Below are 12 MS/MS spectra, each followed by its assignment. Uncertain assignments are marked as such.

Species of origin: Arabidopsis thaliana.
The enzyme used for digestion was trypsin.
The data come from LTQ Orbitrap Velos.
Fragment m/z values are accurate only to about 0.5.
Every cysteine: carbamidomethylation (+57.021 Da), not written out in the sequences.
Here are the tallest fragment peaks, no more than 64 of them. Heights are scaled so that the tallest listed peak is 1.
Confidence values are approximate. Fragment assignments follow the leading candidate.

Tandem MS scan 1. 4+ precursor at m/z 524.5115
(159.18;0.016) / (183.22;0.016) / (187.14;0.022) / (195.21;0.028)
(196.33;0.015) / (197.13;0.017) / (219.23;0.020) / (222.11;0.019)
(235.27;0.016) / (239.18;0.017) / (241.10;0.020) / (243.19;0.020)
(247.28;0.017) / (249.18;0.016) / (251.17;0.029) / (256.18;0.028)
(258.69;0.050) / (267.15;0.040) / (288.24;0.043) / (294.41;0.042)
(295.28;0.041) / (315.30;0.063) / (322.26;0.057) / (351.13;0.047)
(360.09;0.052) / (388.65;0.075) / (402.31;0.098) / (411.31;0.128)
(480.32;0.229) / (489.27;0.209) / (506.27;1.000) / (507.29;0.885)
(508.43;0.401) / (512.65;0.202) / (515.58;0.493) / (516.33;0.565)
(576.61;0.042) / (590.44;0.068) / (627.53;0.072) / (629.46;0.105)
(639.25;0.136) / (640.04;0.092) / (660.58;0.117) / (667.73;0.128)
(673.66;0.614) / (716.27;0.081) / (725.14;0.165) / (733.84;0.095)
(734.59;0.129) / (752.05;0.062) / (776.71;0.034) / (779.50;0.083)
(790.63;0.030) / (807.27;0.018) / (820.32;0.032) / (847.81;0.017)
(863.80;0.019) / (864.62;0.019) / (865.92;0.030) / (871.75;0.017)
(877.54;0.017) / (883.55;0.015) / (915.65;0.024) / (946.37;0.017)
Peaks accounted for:
y14-H2O^2	725.14
b14^2	660.58
b7	629.46
b9^2	402.31
y14^2	733.84
b8	716.27
y7^2	388.65
b7^2	315.30
b5^2	243.19
ID: KPSGDGSSSKTSLSTVDSQAR
P(correct): 75%
Next best: none found
Neutral mass: 2094.017 Da

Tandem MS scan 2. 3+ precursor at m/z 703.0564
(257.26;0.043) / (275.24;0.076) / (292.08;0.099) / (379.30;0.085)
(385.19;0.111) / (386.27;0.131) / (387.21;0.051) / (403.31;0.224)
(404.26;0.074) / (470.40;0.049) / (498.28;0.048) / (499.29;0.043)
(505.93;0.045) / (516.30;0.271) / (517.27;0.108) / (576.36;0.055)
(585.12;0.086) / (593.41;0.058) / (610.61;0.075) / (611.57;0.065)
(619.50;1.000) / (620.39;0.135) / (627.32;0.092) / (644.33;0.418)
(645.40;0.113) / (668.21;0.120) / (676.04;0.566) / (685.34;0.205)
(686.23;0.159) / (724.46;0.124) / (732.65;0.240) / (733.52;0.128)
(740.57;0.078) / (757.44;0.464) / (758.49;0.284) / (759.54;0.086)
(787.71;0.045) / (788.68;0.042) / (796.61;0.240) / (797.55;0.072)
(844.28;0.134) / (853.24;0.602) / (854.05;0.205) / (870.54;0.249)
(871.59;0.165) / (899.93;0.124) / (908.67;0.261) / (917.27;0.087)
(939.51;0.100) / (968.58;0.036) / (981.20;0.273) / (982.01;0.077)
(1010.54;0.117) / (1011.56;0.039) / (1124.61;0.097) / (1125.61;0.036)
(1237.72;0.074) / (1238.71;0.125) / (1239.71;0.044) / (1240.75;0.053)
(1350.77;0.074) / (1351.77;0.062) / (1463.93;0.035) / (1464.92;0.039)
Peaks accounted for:
b11^2	619.50
b15^2	853.24
b12^2	676.04
y6	757.44
y5	644.33
y6 isotope	758.49
b17^2	981.20
y4	516.30
y16^2	908.67
y7	870.54
b13^2	732.65
b14^2	796.61
y3	403.31
y7 isotope	871.59
y3-NH3	386.27
b9	1010.54
y5 isotope	645.40
y3-H2O	385.19
y4 isotope	517.27
b8	939.51
b2	292.08
b10	1124.61
y5-NH3	627.32
b16^2	917.27
y10^2	585.12
y6^2 or b3	379.30
y2	275.24
y3 isotope	404.26
b12	1350.77
b11	1237.72
b12 isotope	1351.77
b5	593.41
y4-H2O	498.28
b9^2	505.93
b9 isotope	1011.56
b13 isotope	1464.92
b10 isotope	1125.61
b13	1463.93
ID: YQSTLQFAANLLLQIQQK
P(correct): 99%
Next best: none found
Mods: none
Cleavages seen: 12 of 17
Neutral mass: 2106.147 Da

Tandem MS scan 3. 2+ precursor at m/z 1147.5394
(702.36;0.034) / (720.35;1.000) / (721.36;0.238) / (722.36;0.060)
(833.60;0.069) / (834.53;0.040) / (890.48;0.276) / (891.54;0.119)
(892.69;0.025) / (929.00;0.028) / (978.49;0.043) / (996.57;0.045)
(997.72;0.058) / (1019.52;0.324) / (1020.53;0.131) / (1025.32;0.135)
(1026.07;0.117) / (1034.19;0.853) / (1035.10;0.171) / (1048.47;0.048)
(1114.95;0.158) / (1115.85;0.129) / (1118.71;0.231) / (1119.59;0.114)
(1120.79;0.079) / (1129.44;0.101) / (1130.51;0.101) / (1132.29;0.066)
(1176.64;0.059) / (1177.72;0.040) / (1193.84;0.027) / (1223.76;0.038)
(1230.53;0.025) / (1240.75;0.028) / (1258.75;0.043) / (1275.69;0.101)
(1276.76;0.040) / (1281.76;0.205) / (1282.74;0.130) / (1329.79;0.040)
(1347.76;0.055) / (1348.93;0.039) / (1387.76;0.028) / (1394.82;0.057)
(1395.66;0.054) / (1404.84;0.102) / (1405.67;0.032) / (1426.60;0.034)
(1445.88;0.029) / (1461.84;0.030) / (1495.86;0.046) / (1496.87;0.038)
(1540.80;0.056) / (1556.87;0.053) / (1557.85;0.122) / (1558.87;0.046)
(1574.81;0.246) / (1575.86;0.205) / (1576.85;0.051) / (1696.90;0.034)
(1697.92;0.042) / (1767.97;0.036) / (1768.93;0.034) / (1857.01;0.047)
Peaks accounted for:
y6	720.35
y19^2	1034.19
y9	1019.52
y8	890.48
b15	1574.81
y6 isotope	721.36
y10	1118.71
y11	1281.76
b15 isotope	1575.86
y9 isotope	1020.53
y11 isotope	1282.74
b15-NH3	1557.85
y8 isotope	891.54
y10 isotope	1119.59
b13	1404.84
b12	1275.69
y7	833.60
b11	1176.64
y12	1394.82
y12 isotope	1395.66
b15-H2O	1556.87
b15-NH3 isotope	1558.87
y13	1495.86
b10-NH3	996.57
b12-NH3	1258.75
y15 isotope	1697.92
y7 isotope	834.53
b11 isotope	1177.72
b12 isotope	1276.76
y13 isotope	1496.87
y16	1767.97
y15	1696.90
y16 isotope	1768.93
y6-H2O	702.36
b13 isotope	1405.67
b14	1461.84
b13-NH3	1387.76
ID: NLPSDASNTLYVEGLPSNCSR
P(correct): 99%
Next best: none found
Mods: only the fixed ones
Cleavages seen: 11 of 20
Neutral mass: 2293.064 Da

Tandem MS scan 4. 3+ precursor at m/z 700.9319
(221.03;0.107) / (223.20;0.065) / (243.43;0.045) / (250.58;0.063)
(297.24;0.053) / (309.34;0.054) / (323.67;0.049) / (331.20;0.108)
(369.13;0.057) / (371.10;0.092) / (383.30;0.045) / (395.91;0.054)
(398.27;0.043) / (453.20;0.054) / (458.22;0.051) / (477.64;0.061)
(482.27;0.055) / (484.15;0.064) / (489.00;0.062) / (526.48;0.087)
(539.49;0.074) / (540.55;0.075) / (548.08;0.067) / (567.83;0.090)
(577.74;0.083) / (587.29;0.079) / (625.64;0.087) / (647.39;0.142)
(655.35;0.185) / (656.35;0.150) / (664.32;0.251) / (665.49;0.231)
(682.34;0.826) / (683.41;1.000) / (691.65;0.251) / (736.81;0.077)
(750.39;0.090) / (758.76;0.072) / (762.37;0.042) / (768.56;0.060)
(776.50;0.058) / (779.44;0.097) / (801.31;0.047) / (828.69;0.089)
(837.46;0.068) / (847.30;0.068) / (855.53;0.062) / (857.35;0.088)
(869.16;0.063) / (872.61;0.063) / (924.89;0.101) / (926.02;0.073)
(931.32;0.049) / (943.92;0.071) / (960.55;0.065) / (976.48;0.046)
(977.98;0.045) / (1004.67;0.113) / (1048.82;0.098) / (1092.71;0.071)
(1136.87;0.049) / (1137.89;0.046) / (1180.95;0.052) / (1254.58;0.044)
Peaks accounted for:
y12^2	683.41
y11^2	625.64
b17^2	977.98
ID: NFEMVDDDEAEDNDDEAK
P(correct): 90%
Next best: none found
Mods: none
Cleavages seen: 3 of 17
Neutral mass: 2099.774 Da

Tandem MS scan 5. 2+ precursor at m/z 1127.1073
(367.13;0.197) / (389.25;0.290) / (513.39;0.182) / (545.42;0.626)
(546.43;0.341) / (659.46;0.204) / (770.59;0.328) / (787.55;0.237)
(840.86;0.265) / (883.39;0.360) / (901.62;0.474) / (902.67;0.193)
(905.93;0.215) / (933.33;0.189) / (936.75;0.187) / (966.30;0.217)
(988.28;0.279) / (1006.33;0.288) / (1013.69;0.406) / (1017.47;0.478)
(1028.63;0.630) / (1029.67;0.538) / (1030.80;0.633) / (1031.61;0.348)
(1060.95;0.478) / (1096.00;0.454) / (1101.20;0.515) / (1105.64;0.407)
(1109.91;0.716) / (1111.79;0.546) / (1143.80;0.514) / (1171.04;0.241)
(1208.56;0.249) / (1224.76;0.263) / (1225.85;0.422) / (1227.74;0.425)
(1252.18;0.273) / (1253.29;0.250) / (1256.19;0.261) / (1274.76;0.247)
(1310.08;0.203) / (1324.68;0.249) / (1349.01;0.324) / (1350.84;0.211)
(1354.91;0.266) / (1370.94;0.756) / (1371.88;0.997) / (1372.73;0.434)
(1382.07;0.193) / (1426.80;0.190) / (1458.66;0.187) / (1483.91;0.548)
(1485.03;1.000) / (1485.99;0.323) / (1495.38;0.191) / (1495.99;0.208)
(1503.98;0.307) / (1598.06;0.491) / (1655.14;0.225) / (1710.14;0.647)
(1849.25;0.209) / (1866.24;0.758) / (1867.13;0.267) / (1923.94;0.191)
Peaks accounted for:
y12	1370.94
y5	545.42
y13	1483.91
b11	1111.79
y9	1029.67
y8	901.62
b8	770.59
y3	389.25
b12	1224.76
y7	787.55
y8 isotope	902.67
ID: VVGESQGIIDLLQNEIGVDVR
P(correct): 90%
Next best: none found
Mods: none
Cleavages seen: 8 of 20
Neutral mass: 2252.200 Da

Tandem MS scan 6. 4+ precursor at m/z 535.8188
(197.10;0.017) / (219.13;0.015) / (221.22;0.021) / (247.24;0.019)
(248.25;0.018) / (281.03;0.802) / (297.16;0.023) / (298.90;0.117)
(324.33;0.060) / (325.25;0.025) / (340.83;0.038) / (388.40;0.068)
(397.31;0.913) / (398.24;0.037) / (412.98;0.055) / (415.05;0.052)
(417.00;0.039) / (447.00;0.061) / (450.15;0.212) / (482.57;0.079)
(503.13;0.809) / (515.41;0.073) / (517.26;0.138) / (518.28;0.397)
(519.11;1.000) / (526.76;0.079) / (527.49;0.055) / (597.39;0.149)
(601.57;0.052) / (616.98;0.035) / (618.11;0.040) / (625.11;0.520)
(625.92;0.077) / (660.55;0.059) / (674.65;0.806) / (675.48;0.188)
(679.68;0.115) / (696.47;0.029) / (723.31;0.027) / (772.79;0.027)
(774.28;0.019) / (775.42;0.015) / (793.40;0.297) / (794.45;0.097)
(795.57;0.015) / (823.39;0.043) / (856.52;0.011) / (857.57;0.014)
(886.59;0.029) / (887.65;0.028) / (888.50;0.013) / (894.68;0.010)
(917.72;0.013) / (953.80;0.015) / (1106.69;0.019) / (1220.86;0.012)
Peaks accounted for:
y7^2	397.31
b13^2	674.65
b12^2	625.11
y7	793.40
y5	597.39
y7 isotope	794.45
y8^2	447.00
y6	696.47
b8	886.59
b15^2	772.79
ID: LYGVVLKLPPPAVPVTASYR
P(correct): 90%
Next best: none found
Mods: none
Cleavages seen: 5 of 19
Neutral mass: 2139.246 Da

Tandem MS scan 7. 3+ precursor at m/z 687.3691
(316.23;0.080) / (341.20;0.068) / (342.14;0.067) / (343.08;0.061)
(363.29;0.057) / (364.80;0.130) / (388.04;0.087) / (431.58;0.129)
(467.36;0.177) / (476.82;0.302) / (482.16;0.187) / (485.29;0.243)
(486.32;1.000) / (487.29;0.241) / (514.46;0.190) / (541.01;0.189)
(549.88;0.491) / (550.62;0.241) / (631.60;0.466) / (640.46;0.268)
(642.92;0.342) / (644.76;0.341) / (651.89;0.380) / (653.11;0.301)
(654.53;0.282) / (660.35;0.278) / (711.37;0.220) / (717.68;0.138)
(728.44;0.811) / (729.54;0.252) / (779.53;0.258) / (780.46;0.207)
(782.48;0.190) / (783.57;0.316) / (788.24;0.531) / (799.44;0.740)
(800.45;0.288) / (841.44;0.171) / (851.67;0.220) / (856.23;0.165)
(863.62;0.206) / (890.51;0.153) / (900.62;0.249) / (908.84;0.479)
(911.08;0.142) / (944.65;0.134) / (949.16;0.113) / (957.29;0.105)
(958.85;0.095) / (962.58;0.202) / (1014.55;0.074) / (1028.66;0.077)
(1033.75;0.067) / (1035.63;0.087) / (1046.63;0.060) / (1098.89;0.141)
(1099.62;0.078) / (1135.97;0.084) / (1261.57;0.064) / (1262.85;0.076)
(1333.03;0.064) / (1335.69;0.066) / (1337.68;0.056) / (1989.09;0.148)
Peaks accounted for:
y4	486.32
y6	728.44
y7	799.44
b14^2	788.24
b10^2	549.88
y16^2	908.84
b11^2	631.60
y7 isotope	800.45
y6 isotope	729.54
y4 isotope	487.29
y6-NH3	711.37
y8	962.58
y7-NH3	782.48
b9^2	514.46
b10-H2O^2	541.01
y8^2	482.16
y8-H2O	944.65
y6^2	364.80
y17^2	957.29
y9	1033.75
b11	1261.57
ID: FPDLRPSLTAYANQPTIR
P(correct): 90%
Next best: none found
Mods: none
Cleavages seen: 7 of 17
Neutral mass: 2059.085 Da

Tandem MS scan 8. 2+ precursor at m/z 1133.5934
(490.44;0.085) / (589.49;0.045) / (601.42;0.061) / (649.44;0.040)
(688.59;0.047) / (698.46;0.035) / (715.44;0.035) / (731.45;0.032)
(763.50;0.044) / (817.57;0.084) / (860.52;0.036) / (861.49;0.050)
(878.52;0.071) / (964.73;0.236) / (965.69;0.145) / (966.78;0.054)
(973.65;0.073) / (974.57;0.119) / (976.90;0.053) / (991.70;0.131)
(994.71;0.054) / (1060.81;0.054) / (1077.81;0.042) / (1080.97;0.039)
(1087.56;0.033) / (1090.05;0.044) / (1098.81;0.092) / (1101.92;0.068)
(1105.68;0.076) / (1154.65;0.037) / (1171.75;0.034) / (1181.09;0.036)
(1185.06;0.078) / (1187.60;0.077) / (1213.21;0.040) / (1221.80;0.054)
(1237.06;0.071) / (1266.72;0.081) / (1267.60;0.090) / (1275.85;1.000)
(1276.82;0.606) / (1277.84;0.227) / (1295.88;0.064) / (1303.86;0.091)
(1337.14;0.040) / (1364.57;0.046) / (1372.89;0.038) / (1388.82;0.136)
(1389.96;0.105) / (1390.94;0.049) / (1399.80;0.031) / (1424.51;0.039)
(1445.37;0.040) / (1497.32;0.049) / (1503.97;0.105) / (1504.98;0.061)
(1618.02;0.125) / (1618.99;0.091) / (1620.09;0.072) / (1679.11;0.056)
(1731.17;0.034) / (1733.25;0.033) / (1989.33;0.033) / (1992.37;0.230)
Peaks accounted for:
y12	1275.85
y12 isotope	1276.82
y9	964.73
y9 isotope	965.69
y13	1388.82
b8	991.70
y15	1618.02
b8-NH3	974.57
y14	1503.97
y13 isotope	1389.96
y15 isotope	1618.99
y5	490.44
y8	817.57
b8-H2O	973.65
b7	878.52
y14 isotope	1504.98
b7-NH3	861.49
y7	688.59
y6	589.49
b6	763.50
y10	1077.81
b5	649.44
b7-H2O	860.52
b10-H2O	1171.75
y16	1731.17
ID: LFQM(ox)INDLPTIFEVVTGNAK
P(correct): 99%
Next best: none found
Mods: oxidation on M4
Cleavages seen: 11 of 19
Neutral mass: 2265.172 Da

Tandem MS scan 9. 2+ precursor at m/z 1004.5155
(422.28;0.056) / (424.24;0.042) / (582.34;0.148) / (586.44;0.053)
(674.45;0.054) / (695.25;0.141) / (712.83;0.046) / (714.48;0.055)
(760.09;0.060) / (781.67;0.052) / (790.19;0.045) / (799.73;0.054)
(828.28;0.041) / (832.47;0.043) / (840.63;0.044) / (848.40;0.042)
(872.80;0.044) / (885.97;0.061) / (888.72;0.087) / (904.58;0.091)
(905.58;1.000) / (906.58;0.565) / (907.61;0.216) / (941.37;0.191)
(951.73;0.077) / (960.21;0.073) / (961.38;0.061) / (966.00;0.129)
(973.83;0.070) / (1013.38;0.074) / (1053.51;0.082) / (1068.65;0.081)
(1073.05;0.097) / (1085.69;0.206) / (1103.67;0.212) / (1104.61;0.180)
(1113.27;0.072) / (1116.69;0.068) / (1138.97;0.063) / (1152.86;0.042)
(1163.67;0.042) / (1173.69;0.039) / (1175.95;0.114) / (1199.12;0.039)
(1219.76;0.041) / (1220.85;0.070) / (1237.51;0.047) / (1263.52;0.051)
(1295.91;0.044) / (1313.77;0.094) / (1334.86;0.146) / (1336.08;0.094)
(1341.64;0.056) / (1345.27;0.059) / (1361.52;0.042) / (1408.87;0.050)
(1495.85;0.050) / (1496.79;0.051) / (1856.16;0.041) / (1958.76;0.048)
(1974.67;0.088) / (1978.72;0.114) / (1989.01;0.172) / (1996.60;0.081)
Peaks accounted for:
y7	905.58
y7 isotope	906.58
b10	1103.67
b10-H2O	1085.69
b10 isotope	1104.61
y4	582.34
y11	1334.86
y5	695.25
b12	1313.77
y15^2	904.58
y3	422.28
b6	674.45
b13-H2O	1408.87
a8	848.40
y10	1219.76
ID: SISLLCDSQVPLLCFQK
P(correct): 99%
Next best: none found
Mods: only the fixed ones
Cleavages seen: 7 of 16
Neutral mass: 2007.016 Da

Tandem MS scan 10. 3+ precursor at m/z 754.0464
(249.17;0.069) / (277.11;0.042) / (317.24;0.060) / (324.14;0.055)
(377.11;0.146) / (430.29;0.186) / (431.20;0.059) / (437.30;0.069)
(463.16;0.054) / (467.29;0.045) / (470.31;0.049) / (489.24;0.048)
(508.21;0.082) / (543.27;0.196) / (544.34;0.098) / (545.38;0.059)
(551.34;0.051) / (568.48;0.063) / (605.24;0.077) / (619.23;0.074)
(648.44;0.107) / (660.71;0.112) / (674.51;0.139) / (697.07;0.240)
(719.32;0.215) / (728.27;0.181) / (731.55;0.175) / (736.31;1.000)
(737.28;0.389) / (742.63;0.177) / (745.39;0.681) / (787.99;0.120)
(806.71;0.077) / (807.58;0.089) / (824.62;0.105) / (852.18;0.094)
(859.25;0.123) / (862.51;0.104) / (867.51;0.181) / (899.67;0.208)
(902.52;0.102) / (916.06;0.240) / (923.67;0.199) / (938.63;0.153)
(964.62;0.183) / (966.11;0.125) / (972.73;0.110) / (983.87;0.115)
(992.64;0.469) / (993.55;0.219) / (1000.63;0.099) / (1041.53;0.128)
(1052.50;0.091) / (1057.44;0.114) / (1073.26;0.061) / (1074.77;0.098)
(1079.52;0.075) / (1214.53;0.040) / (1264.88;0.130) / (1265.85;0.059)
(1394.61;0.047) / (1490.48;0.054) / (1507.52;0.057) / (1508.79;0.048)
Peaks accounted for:
y7-NH3	736.31
b12-H2O^2	745.39
y17^2	992.64
y7-NH3 isotope	737.28
b15^2	916.06
y15^2	899.67
y5	543.27
y4	430.29
y8	867.51
b14^2	859.25
b16^2	972.73
y14^2	806.71
a2	249.17
y3	317.24
y4 isotope	431.20
b12	1507.52
b4	463.16
b2	277.11
ID: LYGEWEKDDEQNPLLLAAR
P(correct): 99%
Next best: none found
Mods: none
Cleavages seen: 8 of 18
Neutral mass: 2259.117 Da

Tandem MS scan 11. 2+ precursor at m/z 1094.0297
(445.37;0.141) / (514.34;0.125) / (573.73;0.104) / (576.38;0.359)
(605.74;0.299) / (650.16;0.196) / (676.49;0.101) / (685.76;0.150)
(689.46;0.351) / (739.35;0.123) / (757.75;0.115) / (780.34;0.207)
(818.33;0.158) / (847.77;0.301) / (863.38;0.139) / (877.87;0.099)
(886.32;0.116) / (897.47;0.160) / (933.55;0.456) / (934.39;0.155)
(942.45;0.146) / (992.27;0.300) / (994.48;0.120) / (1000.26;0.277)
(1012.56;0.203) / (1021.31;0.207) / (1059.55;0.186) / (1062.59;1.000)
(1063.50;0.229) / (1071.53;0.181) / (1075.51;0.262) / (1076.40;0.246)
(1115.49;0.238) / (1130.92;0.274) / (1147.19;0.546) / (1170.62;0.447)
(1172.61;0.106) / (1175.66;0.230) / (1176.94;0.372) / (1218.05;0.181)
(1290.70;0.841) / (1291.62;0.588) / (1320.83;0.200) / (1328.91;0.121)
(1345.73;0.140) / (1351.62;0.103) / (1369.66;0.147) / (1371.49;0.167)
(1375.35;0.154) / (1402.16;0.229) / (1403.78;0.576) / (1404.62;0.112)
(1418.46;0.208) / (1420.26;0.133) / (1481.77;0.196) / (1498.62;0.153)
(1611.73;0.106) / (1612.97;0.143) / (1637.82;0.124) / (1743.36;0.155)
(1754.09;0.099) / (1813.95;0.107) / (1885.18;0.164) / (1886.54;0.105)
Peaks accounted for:
y9	1062.59
y11	1290.70
y11 isotope	1291.62
y12	1403.78
y8	933.55
y5	576.38
y6	689.46
y17-H2O^2	992.27
y10	1175.66
y9 isotope	1063.50
b9	1012.56
b8	897.47
y8 isotope	934.39
b13	1498.62
b12	1369.66
y4	445.37
y14	1637.82
b9-H2O	994.48
y12 isotope	1404.62
b16	1813.95
b14	1611.73
b12-H2O	1351.62
ID: VSFTDSFLDLEDEIMAQVK
P(correct): 99%
Next best: none found
Mods: none
Cleavages seen: 11 of 18
Neutral mass: 2186.045 Da

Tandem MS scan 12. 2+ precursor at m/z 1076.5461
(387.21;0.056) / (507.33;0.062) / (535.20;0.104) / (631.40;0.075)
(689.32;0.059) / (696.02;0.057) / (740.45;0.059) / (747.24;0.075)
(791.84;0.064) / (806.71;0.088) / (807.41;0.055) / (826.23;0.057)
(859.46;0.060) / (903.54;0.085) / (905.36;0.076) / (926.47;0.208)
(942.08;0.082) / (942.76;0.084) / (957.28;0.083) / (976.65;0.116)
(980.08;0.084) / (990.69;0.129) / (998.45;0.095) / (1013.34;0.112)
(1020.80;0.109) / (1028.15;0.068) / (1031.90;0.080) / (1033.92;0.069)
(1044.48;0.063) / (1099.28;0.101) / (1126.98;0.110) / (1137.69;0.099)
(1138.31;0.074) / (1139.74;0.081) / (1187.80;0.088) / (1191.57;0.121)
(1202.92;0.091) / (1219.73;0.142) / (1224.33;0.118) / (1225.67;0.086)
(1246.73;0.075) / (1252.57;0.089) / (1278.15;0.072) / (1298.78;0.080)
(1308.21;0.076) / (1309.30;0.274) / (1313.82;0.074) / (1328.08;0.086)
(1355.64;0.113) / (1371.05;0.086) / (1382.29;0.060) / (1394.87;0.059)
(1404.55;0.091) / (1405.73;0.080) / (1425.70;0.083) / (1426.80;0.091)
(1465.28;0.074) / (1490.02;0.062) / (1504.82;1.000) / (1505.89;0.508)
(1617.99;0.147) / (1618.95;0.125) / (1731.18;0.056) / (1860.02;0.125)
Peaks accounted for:
y14	1504.82
y14 isotope	1505.89
y15	1617.99
y9-H2O	990.69
y15 isotope	1618.95
b4	535.20
y10	1137.69
b9-NH3	998.45
b5-NH3	631.40
a4	507.33
ID: FCQVLPVGNELLSCLGAFK
P(correct): 90%
Next best: none found
Mods: only the fixed ones
Cleavages seen: 3 of 18
Neutral mass: 2151.078 Da